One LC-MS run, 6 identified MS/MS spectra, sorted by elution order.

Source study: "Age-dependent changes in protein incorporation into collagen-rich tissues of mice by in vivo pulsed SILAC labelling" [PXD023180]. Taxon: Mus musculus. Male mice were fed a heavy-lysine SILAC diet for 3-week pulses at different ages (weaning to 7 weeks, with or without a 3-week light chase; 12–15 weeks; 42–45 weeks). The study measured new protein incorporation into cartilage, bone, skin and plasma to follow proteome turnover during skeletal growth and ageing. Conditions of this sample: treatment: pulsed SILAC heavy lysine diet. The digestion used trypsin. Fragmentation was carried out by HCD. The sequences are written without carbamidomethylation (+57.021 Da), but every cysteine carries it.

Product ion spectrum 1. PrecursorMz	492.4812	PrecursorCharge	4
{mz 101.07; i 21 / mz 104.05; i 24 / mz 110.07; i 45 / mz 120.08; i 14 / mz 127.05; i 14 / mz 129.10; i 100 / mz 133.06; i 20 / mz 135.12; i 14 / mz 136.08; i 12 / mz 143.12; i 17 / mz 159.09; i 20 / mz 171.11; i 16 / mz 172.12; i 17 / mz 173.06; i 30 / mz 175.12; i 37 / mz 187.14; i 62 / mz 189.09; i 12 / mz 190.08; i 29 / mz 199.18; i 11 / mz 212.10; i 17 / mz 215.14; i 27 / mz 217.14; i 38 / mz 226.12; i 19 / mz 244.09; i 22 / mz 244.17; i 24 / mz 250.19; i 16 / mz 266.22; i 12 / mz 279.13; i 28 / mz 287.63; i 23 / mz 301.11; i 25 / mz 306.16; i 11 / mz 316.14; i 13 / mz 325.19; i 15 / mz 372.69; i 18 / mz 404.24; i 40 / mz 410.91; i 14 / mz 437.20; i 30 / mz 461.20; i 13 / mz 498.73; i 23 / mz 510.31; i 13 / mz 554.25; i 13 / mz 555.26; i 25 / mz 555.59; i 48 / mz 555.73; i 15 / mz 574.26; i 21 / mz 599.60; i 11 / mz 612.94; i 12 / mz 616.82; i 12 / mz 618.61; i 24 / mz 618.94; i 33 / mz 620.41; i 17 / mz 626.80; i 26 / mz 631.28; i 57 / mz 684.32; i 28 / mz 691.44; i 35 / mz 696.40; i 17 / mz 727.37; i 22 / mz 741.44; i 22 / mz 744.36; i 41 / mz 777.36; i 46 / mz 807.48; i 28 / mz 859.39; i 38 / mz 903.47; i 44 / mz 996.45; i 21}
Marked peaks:
- y1 +R, 175.12
- y2 +M, 306.16
- y3 +M, 437.20
- y4 +H, 574.26
- y4 2+, 287.63
- y5 +G, 631.28
- y5 2+, 316.14
- y6 +L, 744.36
- y6 2+, 372.69
- y7 +D, 859.39
- y8 +H, 996.45
- y8 2+, 498.73
- y10 2+ +KQ, 626.80
- y11 2+ +D, 684.32
- y12 2+ +W, 777.36
- y14 3+ +DQ, 599.60
- y15 3+ +G, 618.61
- b2 +IG, 171.11
- y9-NH3 2+, 554.25
- a2, 143.12
- internal-GDQ, 301.11
- imm. Q, 101.07
- imm. M, 104.05
- imm. H, 110.07
- imm. W, 159.09
- y15 3+ 13C, 618.94
Matches: {"IGDQWDKQHDLGHMMR": 0.99}

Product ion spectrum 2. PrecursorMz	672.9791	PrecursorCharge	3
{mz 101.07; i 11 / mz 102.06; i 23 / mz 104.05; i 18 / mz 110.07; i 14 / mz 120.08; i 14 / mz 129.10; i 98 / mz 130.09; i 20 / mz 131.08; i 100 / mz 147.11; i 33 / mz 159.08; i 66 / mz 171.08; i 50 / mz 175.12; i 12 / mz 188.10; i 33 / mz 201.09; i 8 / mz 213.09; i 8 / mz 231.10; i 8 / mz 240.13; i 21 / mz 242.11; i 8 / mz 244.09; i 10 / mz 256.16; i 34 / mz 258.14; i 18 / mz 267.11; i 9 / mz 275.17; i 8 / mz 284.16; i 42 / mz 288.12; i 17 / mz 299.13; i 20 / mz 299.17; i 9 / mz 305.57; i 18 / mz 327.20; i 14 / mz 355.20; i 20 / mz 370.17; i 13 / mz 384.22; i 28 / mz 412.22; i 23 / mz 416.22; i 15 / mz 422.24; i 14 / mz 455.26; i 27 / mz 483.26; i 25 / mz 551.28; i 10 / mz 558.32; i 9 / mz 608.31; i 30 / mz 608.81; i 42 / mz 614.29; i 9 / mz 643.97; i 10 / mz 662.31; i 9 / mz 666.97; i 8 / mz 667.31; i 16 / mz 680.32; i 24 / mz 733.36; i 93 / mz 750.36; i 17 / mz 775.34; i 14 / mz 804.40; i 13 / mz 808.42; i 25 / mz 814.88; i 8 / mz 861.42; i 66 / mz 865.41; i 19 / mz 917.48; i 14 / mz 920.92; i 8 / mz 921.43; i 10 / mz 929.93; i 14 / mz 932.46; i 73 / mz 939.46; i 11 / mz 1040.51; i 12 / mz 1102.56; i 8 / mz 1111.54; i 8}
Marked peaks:
- y1 +K, 147.11
- y2 +Q, 275.17
- y3 +F, 422.24
- y4 +E, 551.28
- y5 +E, 680.32
- y6 +K, 808.42
- y7 +M, 939.46
- y8 +T, 1040.51
- y9 +A, 1111.54
- y12 2+ +KEM, 750.36
- y13 2+ +E, 814.88
- y14 2+ +T, 865.41
- y15 2+ +E, 929.93
- y16 3+ +A, 643.97
- b2 +SA, 159.08
- b3 +E, 288.12
- b7, 775.34
- y1-H2O, 129.10
- y1-NH3, 130.09
- y2-NH3, 258.14
- y5-H2O, 662.31
- y15-H2O 2+, 920.92
- a2, 131.08
- p-H2O 3+, 666.97
- p-NH3 3+, 667.31
- imm. Q, 101.07
- imm. E, 102.06
- imm. M, 104.05
- imm. F, 120.08
- y15-H2O 2+ 13C, 921.43
Matches: {"SAETEKEMATMKEEFQK": 0.99}

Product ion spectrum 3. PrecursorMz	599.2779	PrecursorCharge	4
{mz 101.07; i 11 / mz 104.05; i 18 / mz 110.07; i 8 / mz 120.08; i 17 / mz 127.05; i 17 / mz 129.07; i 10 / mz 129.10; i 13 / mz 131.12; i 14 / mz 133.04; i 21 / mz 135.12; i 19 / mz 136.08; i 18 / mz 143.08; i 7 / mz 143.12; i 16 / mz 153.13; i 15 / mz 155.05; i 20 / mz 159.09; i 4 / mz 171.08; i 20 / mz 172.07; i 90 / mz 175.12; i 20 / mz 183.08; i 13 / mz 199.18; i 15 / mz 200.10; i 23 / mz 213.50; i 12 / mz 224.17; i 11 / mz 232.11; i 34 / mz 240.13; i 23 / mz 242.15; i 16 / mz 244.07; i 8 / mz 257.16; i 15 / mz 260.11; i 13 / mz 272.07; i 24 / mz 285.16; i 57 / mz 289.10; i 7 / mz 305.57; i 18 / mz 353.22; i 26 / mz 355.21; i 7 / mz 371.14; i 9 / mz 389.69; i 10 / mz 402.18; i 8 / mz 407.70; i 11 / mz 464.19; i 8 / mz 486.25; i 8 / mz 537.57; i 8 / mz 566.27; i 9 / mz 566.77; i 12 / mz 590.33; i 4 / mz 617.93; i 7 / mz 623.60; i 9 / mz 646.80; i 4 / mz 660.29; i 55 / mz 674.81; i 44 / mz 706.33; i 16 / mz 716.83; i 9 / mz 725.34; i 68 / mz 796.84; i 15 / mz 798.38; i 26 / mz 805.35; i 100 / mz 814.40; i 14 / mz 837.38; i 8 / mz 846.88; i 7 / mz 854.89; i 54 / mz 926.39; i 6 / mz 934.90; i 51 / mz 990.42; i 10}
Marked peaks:
- y1 +R, 175.12
- y3 +CE, 464.19
- y5 2+ +WK, 389.69
- y11 2+, 674.81
- y12 2+ +T, 725.34
- y13 2+ +C, 805.35
- y14 2+ +V, 854.89
- y15 2+ +C, 934.90
- y15 3+, 623.60
- b2 +GN, 172.07
- b3 +L, 285.16
- y12-NH3 2+, 716.83
- y13-NH3 2+, 796.84
- y15-NH3 2+, 926.39
- y16-NH3 2+, 990.42
- b2-NH3, 155.05
- a3, 257.16
- internal-CV-CO, 232.11
- internal-LQ, 242.15
- internal-CV, 260.11
- internal-QC, 289.10
- internal-LQC, 402.18
- imm. Q, 101.07
- imm. C(cam), 133.04
- imm. W, 159.09
Matches: {"GNLLQCVCTGNGRGEWKCER": 0.99}

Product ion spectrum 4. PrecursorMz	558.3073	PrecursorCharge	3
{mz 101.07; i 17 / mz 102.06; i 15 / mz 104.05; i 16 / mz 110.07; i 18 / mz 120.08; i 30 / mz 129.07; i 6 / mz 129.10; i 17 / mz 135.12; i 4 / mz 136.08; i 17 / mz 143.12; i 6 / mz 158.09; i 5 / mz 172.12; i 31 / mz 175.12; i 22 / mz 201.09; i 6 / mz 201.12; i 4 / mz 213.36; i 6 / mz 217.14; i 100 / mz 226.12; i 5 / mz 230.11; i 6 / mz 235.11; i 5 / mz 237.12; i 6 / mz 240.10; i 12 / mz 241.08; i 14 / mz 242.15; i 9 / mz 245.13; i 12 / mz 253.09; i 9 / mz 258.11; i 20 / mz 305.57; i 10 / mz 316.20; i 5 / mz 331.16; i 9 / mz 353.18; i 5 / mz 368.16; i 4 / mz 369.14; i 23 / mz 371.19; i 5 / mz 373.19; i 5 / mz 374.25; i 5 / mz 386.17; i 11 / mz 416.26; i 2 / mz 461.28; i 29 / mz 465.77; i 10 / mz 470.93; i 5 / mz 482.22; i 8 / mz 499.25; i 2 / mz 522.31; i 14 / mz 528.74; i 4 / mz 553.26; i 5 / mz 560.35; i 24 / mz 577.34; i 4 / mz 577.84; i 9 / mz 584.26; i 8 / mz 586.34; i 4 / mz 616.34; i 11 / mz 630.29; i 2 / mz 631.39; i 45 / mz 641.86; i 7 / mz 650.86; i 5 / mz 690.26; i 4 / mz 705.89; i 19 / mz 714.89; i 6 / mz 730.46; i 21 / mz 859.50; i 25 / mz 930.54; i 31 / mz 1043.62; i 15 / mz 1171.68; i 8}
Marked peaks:
- y1 +R, 175.12
- y3 +AK, 374.25
- y4 +S, 461.28
- y5 +V, 560.35
- y6 +A, 631.39
- y6 2+, 316.20
- y7 +V, 730.46
- y8 +E, 859.50
- y9 +A, 930.54
- y9 2+, 465.77
- y10 +L, 1043.62
- y10 2+, 522.31
- y11 +Q, 1171.68
- y11 2+, 586.34
- y12 2+ +E, 650.86
- y13 2+ +Q, 714.89
- b2 +MI, 245.13
- b3 +Q, 373.19
- b5 +EQ, 630.29
- y1-NH3, 158.09
- y11-H2O 2+, 577.34
- y11-NH3 2+, 577.84
- y12-H2O 2+, 641.86
- y13-H2O 2+, 705.89
- a2, 217.14
- internal-AE, 201.09
- internal-QE-CO, 230.11
- internal-QE-H2O, 240.10
- internal-IQ, 242.15
- internal-QE, 258.11
- internal-IQE-H2O, 353.18
- internal-QEQ-H2O, 368.16
- internal-IQE, 371.19
- internal-QEQ, 386.17
- internal-IQEQ, 499.25
- imm. Q, 101.07
- imm. E, 102.06
- imm. M, 104.05
Matches: {"MIQEQLAEVAVSAKR": 0.99}

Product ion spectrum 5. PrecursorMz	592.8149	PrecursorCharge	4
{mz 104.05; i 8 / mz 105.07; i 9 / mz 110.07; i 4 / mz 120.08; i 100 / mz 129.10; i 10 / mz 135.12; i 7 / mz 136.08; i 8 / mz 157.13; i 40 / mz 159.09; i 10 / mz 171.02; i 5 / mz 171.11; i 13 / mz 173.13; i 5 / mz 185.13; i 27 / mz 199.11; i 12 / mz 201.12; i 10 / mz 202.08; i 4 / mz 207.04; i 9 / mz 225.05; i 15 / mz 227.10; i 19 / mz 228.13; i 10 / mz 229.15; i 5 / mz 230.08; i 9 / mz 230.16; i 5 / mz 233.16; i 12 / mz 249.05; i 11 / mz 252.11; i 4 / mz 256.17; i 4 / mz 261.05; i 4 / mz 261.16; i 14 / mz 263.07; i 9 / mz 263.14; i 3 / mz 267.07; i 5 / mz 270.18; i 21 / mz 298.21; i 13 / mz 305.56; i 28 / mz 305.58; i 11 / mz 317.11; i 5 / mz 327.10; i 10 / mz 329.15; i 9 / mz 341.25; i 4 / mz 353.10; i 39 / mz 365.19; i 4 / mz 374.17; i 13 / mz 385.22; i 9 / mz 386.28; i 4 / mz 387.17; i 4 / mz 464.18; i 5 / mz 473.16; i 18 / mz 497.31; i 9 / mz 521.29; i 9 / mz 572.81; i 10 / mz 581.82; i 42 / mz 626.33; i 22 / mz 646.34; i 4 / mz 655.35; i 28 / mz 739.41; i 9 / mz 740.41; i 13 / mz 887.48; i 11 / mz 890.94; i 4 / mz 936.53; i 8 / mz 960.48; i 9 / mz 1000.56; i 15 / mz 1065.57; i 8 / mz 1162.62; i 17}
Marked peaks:
- y3 +THK, 385.22
- y7, 936.53
- y8 +E, 1065.57
- y9 +P, 1162.62
- y9 2+, 581.82
- y10 2+ +F, 655.35
- b2 +IG, 171.11
- b3 +V, 270.18
- b5 +VQ, 497.31
- b9, 960.48
- y1-H2O, 129.10
- y9-H2O 2+, 572.81
- y10-H2O 2+, 646.34
- internal-GVV, 256.17
- internal-SND, 317.11
- internal-NDV, 329.15
- internal-FPE, 374.17
- internal-FSND, 464.18
- imm. H, 110.07
- imm. F, 120.08
- imm. Y, 136.08
Matches: {"IGVVQFSNDVFPEFYLKTHK": 0.90}

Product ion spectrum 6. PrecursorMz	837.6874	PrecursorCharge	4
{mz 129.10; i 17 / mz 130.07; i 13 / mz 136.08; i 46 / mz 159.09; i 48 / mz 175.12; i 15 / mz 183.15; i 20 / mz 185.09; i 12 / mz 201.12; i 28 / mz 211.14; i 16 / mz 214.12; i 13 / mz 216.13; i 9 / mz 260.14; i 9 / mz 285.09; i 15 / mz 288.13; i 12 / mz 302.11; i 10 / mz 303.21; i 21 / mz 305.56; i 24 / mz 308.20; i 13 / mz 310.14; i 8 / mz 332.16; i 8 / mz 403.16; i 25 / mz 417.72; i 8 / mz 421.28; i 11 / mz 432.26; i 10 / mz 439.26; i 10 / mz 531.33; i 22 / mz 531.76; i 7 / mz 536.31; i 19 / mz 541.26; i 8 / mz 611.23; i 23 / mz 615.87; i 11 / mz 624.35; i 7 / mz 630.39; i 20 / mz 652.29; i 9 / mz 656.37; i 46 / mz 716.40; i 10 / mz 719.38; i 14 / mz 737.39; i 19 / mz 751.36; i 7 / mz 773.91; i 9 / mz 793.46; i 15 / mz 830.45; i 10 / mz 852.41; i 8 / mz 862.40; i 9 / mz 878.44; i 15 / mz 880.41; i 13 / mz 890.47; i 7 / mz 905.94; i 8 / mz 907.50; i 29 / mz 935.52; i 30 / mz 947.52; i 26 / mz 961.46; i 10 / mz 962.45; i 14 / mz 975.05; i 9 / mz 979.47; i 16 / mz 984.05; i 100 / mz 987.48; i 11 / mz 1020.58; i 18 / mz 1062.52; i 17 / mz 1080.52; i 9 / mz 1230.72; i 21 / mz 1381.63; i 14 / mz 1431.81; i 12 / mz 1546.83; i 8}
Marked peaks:
- y1 +R, 175.12
- y2 +K, 303.21
- y3 +E, 432.26
- y4 +V, 531.33
- y5 +V, 630.39
- y6 +Y, 793.46
- y7 +N, 907.50
- y8 +I, 1020.58
- y10 +PI, 1230.72
- y10 2+, 615.87
- y13 +GGS, 1431.81
- y13 2+, 716.40
- y14 +D, 1546.83
- y14 2+, 773.91
- y15 2+ +I, 830.45
- y17 2+ +PI, 935.52
- y18 2+ +P, 984.05
- y18 3+, 656.37
- b8, 880.41
- b9 +V, 979.47
- b10 +T, 1080.52
- b12 +WD, 1381.63
- b18 2+, 987.48
- y7-NH3, 890.47
- y18-H2O 2+, 975.05
- b5-H2O, 541.26
- b8-H2O, 862.40
- b9-H2O, 961.46
- b9-NH3, 962.45
- b10-H2O, 1062.52
- b10-H2O 2+, 531.76
- a2, 201.12
- a8, 852.41
- internal-PI-CO, 183.15
- internal-SP, 185.09
- internal-PI, 211.14
- internal-SK, 216.13
- internal-TW-CO, 260.14
- internal-TW, 288.13
- internal-WD, 302.11
- internal-PPI, 308.20
- internal-DPP, 310.14
- internal-TWD, 403.16
- internal-PPII, 421.28
- internal-PIID, 439.26
- internal-PPIID, 536.31
- imm. Y, 136.08
- imm. W, 159.09
Matches: {"EVSKDSAYVTWDPPIIDGGSPIINYVVEKR": 0.99}